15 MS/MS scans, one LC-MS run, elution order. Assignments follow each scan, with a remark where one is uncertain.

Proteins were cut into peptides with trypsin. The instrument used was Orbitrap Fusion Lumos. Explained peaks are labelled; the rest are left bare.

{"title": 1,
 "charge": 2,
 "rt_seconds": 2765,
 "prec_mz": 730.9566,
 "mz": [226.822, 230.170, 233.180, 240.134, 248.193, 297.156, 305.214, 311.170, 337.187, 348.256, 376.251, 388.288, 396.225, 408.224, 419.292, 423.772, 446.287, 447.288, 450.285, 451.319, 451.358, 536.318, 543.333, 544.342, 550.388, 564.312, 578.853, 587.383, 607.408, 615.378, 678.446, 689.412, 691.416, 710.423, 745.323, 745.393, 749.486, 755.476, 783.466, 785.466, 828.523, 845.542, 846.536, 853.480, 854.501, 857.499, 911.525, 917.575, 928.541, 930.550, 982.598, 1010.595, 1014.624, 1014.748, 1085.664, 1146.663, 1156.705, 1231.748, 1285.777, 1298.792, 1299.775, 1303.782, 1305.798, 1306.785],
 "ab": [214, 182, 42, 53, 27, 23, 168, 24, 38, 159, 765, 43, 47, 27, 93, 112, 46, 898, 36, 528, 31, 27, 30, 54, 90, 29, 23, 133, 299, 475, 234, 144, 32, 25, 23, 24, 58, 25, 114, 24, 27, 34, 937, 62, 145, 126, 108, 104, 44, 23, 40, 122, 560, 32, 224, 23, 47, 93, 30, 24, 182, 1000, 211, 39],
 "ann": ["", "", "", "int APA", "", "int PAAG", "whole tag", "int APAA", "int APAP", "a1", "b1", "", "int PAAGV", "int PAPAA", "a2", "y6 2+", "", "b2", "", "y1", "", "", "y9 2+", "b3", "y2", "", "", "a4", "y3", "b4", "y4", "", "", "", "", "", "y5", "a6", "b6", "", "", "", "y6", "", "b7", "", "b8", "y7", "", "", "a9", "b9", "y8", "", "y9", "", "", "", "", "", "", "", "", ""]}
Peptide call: [TMTpro]-AAPAPAAGVK[TMTpro]
Match confidence: confident
Calculated mass: 1459.9008 Da | Explained intensity: 69% | Backbone bonds with an ion: 9 of 9 | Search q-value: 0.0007 | Termini: one end was not made by the enzyme

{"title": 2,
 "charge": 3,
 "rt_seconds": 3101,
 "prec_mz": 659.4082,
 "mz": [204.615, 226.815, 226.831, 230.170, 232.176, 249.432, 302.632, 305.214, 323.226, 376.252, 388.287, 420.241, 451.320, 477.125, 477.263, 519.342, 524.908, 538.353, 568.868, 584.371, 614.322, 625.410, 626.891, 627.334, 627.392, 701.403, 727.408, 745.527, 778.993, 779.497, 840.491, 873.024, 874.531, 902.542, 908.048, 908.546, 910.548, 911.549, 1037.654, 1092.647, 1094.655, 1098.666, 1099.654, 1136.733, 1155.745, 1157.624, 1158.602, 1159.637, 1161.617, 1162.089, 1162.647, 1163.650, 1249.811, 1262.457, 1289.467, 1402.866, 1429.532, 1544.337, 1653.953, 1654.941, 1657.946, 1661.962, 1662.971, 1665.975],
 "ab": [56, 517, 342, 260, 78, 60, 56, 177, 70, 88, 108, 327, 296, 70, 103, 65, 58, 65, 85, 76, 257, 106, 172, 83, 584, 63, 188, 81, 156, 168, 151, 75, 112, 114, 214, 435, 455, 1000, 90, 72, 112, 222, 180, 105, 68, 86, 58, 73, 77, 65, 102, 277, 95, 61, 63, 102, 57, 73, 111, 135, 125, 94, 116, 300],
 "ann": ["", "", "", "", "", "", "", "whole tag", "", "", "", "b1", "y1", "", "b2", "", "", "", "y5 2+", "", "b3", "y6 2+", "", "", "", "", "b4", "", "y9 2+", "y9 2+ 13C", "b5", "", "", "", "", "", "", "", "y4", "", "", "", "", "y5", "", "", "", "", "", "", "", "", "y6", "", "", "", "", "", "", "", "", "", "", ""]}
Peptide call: [TMTpro]-DGHLIVN[Ammonia-loss]GK[TMTpro]K[TMTpro]
Match confidence: likely

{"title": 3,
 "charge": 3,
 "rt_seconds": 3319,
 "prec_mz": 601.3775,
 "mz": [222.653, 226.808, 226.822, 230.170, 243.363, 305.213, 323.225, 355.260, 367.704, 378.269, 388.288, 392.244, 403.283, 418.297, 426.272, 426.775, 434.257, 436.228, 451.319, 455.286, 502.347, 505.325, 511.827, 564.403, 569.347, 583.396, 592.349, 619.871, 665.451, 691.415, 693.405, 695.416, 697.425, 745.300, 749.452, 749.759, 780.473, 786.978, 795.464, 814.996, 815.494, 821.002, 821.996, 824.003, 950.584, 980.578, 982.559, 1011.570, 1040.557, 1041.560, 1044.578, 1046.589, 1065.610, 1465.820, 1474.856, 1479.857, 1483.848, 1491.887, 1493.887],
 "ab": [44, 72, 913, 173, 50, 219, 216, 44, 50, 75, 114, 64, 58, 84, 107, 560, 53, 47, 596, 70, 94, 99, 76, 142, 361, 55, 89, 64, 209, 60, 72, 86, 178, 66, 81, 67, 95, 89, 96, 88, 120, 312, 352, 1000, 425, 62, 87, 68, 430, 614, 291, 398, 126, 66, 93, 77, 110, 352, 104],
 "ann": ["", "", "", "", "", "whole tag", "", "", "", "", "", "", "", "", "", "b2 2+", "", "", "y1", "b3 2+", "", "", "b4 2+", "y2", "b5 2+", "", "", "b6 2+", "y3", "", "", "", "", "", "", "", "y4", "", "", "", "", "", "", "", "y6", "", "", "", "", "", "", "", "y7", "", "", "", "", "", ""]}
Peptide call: [TMTpro]-K[TMTpro]N[Deamidated]GIDTLK[TMTpro]
Match confidence: confident
Calculated mass: 1801.1131 Da | Explained intensity: 27% | Backbone bonds with an ion: 7 of 7 | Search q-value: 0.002

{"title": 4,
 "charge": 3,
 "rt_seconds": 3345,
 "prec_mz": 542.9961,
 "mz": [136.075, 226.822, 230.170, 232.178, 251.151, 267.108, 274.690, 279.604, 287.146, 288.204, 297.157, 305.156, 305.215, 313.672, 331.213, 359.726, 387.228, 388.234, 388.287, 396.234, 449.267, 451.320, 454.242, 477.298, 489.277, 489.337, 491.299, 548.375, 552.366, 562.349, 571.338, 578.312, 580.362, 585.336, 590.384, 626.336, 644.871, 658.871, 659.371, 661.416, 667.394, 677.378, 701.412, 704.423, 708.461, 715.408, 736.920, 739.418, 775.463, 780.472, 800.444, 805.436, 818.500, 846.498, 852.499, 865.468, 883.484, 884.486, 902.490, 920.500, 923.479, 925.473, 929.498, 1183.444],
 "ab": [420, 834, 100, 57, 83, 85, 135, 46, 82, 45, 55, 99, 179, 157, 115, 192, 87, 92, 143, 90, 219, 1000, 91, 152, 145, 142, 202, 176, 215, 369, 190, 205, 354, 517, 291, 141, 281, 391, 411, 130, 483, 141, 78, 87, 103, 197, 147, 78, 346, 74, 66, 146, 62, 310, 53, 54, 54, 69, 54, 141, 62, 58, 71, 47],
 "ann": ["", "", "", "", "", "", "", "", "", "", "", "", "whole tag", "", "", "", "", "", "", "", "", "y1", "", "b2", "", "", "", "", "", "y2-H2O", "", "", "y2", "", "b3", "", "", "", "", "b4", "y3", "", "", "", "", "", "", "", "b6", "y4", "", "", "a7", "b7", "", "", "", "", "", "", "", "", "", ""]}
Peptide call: [TMTpro]-TALAGGAISEK[TMTpro] via the M+1 peak
Match confidence: confident
Calculated mass: 1624.9645 Da | Explained intensity: 32% | Backbone bonds with an ion: 8 of 10 | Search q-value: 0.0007 | From protein: Uncharacterized protein (Bd2329, Q6MKQ6) | Position in protein: 95-105

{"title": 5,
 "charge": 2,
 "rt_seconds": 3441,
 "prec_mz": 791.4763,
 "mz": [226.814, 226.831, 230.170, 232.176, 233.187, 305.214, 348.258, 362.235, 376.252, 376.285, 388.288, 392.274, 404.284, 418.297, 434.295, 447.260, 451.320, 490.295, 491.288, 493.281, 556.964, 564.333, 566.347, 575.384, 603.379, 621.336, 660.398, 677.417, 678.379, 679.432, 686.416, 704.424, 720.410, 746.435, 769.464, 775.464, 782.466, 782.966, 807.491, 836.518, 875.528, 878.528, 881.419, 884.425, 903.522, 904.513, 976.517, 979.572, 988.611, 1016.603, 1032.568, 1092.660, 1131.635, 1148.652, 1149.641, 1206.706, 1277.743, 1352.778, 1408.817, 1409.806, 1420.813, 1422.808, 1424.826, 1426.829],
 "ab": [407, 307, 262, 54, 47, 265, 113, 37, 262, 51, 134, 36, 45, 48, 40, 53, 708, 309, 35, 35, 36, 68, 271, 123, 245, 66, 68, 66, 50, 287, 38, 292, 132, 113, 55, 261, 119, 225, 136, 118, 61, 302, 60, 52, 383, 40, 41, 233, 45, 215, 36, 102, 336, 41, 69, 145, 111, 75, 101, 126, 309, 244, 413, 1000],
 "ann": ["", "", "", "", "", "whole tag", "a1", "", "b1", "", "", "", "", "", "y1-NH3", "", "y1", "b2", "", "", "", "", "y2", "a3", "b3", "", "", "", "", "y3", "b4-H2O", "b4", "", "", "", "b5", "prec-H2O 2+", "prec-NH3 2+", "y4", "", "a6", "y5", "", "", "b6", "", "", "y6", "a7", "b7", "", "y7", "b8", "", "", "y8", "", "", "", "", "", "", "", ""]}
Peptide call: [TMTpro]-ANLTAQIN[Deamidated]K[TMTpro]
Match confidence: confident
Calculated mass: 1580.9383 Da | Explained intensity: 52% | Backbone bonds with an ion: 8 of 8 | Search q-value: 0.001

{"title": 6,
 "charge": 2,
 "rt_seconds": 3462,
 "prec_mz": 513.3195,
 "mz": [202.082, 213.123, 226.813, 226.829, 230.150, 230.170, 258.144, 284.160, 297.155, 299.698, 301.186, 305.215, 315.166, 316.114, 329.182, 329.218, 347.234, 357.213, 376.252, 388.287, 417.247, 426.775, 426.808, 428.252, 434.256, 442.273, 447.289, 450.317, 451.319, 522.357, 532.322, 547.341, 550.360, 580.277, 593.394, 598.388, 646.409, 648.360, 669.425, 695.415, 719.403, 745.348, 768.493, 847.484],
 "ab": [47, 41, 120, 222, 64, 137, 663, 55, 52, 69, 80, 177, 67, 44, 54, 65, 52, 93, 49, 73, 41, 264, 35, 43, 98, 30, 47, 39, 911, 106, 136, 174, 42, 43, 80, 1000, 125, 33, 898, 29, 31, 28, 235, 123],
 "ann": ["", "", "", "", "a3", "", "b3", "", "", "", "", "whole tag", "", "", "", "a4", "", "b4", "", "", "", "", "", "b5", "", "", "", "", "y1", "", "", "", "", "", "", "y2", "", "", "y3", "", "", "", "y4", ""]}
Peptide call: SGIVAFK[TMTpro]
Match confidence: probable
Calculated mass: 1024.6242 Da | Explained intensity: 61% | Backbone bonds with an ion: 4 of 6 | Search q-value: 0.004

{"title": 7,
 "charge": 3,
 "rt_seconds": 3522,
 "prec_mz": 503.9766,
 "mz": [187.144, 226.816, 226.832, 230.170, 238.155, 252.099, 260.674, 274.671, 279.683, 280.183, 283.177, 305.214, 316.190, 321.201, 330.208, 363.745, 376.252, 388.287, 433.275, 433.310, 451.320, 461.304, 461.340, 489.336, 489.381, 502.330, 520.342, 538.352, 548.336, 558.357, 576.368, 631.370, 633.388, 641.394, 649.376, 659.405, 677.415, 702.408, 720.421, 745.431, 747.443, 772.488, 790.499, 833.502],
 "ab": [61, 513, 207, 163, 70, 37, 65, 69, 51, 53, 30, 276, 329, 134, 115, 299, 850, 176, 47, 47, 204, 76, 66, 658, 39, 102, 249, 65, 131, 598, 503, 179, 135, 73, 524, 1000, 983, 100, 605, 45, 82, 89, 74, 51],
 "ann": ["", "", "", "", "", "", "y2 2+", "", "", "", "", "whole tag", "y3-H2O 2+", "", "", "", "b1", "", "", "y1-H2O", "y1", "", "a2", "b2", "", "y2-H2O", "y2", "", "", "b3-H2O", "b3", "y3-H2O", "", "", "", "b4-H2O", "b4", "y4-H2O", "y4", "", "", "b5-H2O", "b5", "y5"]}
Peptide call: [TMTpro]-AISTIAES[Dehydrated]K[TMTpro]
Match confidence: probable
Calculated mass: 1508.9059 Da | Explained intensity: 69% | Backbone bonds with an ion: 7 of 8 | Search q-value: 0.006

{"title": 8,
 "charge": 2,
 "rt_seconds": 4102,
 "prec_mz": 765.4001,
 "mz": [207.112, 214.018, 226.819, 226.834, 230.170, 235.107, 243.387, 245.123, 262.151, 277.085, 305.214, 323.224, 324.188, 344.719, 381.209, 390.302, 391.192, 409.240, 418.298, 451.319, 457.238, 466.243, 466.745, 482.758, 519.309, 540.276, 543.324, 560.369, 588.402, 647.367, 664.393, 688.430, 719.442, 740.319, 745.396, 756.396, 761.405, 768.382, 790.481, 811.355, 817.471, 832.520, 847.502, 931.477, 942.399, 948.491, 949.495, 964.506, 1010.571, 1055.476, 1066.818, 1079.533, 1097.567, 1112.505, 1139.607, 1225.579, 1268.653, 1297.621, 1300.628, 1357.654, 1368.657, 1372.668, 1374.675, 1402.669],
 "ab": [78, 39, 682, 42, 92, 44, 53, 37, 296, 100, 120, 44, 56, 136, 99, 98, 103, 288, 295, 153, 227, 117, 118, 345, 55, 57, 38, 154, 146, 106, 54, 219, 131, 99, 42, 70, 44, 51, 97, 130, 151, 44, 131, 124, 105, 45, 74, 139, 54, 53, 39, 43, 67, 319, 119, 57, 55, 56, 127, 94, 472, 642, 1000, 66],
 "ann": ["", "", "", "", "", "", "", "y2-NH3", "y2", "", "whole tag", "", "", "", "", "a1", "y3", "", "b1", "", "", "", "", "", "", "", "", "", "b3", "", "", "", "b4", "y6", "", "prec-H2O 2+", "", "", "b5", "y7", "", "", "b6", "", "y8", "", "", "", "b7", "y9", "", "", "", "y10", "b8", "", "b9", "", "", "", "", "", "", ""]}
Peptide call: [TMTpro]-LGLMAGYQ[Deamidated]ESR
Match confidence: confident
Calculated mass: 1528.7880 Da | Explained intensity: 27% | Backbone bonds with an ion: 9 of 10 | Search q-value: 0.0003

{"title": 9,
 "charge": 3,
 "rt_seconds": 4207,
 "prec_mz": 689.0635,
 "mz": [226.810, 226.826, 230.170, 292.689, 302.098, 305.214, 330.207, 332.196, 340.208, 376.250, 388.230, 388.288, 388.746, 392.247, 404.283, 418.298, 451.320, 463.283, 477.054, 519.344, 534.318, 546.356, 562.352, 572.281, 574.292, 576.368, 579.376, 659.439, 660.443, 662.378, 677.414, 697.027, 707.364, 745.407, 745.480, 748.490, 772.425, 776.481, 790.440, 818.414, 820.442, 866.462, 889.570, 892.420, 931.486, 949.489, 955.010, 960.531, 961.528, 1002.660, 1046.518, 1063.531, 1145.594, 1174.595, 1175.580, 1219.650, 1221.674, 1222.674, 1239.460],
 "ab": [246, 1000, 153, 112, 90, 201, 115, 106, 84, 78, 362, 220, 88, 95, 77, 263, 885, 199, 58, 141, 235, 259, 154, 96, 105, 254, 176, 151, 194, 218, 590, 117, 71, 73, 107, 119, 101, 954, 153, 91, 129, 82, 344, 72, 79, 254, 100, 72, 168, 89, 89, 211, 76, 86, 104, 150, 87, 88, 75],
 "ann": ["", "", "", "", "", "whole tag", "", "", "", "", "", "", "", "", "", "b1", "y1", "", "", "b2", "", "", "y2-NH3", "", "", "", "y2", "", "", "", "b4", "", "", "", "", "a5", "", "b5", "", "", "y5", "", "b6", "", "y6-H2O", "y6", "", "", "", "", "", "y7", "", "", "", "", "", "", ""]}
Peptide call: [TMTpro]-ITTGVLLNED[Dehydrated]GSQK[TMTpro]
Match confidence: possible
Competing matches: [TMTpro]-ITTGVLLNEDGS[Dehydrated]QK[TMTpro] [unlikely]
From protein: DNA-directed RNA polymerase subunit beta (rpoB, Q6MJ09) | Position in protein: 1005-1018

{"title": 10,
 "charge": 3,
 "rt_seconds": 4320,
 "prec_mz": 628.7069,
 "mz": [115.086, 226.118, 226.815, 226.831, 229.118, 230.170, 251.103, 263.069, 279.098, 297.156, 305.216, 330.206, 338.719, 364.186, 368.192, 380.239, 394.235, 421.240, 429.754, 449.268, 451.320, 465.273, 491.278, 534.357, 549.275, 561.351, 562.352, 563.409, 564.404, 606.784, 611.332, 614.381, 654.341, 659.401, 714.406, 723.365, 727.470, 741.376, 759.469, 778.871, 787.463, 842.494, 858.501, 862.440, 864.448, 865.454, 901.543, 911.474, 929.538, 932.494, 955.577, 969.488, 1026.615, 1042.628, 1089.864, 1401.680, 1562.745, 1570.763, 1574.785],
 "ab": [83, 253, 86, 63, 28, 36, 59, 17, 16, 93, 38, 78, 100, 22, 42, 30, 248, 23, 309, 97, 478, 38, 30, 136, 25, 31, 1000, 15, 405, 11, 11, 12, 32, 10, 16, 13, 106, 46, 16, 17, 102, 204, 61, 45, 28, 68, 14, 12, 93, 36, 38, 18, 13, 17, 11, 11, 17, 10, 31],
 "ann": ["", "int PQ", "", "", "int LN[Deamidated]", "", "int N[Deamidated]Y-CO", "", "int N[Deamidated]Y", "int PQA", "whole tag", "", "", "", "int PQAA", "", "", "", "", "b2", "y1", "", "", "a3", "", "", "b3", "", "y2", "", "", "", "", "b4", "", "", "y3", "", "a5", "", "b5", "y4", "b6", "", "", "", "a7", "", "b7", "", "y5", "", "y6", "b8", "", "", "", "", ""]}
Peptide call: [TMTpro]-SGLPQAALN[Deamidated]YIK[TMTpro]
Match confidence: confident
Calculated mass: 1883.1013 Da | Explained intensity: 66% | Backbone bonds with an ion: 10 of 11 | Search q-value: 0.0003

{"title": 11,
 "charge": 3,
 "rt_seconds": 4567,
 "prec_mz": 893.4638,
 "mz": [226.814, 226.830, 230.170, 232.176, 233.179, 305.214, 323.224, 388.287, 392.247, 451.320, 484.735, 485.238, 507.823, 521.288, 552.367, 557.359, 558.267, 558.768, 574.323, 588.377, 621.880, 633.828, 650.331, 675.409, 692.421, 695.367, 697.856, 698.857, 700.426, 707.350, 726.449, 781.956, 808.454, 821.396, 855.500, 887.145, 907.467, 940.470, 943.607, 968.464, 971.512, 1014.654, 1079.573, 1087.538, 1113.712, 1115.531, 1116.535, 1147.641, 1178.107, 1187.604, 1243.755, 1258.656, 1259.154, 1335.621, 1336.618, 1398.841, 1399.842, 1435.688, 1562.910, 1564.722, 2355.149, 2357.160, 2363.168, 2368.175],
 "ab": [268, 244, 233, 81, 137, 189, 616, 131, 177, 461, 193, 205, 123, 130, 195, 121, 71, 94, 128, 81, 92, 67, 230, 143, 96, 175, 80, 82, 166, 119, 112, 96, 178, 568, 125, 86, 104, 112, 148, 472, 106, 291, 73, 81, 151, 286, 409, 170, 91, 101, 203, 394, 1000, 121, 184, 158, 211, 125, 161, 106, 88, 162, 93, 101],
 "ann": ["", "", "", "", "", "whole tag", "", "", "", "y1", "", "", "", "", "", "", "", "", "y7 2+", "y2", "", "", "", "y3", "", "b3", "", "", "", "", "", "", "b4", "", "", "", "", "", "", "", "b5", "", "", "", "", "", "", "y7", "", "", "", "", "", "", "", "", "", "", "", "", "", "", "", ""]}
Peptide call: [TMTpro]-FQDLYSENTQPDIFSHK[TMTpro] via the M+1 peak
Match confidence: confident
Calculated mass: 2676.3681 Da | Explained intensity: 14% | Backbone bonds with an ion: 7 of 16 | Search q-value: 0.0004 | From protein: Uncharacterized protein (Bd3440, Q6MHU6) | Position in protein: 29-45

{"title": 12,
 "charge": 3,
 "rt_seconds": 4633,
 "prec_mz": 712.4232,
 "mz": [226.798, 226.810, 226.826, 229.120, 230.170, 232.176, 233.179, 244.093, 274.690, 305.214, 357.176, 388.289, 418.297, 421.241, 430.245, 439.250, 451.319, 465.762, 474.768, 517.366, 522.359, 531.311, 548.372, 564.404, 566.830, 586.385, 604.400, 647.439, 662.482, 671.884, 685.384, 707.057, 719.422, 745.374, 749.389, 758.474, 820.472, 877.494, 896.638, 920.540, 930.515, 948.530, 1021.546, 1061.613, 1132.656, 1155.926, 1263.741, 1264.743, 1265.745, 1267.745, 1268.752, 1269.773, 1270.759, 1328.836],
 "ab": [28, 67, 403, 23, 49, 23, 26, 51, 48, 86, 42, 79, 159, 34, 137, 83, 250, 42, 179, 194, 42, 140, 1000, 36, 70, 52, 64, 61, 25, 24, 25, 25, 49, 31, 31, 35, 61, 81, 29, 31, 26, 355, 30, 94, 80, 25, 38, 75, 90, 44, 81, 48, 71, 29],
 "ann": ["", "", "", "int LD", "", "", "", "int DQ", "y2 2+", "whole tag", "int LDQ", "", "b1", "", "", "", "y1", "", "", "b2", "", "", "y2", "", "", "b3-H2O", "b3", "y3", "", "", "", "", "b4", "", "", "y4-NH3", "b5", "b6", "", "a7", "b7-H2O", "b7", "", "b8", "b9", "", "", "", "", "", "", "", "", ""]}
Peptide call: [TMTpro]-IVSN[Deamidated]TGALALDQVPK[TMTpro]
Match confidence: confident
Calculated mass: 2134.2495 Da | Explained intensity: 57% | Backbone bonds with an ion: 12 of 14 | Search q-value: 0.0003 | From protein: Dihydrolipoyl dehydrogenase (lpdA, Q6MJP0) | Position in protein: 163-177

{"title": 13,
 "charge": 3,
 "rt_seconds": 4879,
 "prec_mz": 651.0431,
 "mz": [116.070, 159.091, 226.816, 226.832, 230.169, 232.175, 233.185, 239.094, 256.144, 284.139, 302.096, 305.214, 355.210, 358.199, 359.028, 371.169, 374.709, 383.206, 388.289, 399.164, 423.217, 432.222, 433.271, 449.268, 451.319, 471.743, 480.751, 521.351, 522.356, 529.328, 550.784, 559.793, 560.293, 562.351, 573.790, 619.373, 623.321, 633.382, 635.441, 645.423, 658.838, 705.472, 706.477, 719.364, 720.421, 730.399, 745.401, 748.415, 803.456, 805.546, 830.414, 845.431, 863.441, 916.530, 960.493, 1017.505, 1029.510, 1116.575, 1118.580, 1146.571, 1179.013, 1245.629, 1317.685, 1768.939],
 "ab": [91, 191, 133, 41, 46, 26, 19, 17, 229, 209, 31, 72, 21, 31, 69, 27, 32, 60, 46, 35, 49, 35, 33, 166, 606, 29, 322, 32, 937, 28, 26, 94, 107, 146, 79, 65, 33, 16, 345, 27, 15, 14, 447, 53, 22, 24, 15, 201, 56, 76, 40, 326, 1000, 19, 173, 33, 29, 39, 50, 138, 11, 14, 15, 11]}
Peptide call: no confident match

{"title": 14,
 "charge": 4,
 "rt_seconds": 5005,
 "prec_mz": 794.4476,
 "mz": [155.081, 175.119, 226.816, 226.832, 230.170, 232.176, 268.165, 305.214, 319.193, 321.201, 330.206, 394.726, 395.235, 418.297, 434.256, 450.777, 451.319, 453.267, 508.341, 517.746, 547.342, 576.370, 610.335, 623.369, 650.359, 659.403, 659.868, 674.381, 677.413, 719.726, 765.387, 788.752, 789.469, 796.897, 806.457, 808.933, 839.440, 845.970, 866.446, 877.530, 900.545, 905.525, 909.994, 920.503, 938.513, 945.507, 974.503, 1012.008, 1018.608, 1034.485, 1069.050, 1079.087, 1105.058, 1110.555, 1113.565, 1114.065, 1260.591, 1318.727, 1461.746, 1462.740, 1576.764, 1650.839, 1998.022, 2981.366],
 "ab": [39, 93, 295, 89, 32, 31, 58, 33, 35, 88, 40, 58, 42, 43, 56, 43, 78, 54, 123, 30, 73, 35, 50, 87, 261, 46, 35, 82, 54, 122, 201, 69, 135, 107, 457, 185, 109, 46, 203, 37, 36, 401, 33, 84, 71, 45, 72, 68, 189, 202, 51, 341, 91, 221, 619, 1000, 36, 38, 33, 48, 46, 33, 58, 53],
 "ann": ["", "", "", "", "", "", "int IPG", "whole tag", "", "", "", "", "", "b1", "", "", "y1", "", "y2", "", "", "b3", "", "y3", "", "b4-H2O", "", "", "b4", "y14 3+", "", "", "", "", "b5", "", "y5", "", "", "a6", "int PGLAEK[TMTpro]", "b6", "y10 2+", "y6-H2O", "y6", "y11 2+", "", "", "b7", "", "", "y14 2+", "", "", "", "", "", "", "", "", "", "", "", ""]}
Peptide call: [TMTpro]-IGTTEVIPGLAEK[TMTpro]W[Trp->Kynurenin]EVSEDGK[TMTpro]
Match confidence: probable
Calculated mass: 3173.7641 Da | Explained intensity: 33% | Backbone bonds with an ion: 13 of 20 | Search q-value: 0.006

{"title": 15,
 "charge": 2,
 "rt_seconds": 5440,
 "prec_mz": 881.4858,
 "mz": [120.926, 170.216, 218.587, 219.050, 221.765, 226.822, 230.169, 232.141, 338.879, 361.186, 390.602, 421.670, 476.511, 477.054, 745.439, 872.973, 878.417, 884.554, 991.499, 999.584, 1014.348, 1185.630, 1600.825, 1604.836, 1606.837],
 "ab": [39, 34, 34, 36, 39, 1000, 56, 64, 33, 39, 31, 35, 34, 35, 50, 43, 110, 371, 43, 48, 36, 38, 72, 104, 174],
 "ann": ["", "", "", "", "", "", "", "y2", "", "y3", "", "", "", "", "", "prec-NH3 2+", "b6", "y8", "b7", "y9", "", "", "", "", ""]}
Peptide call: [TMTpro]-GNTGEN[Deamidated]LLALLEGR
Match confidence: probable
Calculated mass: 1760.9593 Da | Explained intensity: 28% | Backbone bonds with an ion: 5 of 13 | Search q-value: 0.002